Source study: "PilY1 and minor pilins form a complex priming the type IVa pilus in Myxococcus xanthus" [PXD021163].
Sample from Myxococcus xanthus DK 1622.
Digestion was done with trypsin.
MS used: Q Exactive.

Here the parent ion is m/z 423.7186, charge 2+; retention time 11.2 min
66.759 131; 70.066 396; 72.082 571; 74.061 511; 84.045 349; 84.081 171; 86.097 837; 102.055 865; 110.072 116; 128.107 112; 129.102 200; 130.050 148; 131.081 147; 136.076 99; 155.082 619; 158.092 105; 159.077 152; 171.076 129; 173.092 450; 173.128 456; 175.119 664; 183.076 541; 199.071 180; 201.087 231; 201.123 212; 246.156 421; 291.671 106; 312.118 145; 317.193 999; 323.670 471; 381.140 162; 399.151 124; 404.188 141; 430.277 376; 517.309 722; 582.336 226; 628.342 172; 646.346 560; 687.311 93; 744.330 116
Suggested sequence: EAESLAAR, 0.99
Modified residues: none
Matched intensity: 62%
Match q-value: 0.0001
Order not shown by the fragments: E1-A2
Fragment ions: 84.045: immonium E-H2O, 86.097: immonium L/I, 102.055: a_1, 158.092: y_1-NH3, 173.092: a_2, 173.128: internal SL-CO, 175.119: y_1, 183.076: b_2-H2O, 201.087: b_2, 201.123: internal SL, 246.156: y_2, 312.118: b_3-H2O, 317.193: y_3, 399.151: b_4-H2O, 430.277: y_4, 517.309: y_5, 628.342: y_6-H2O, 646.346: y_6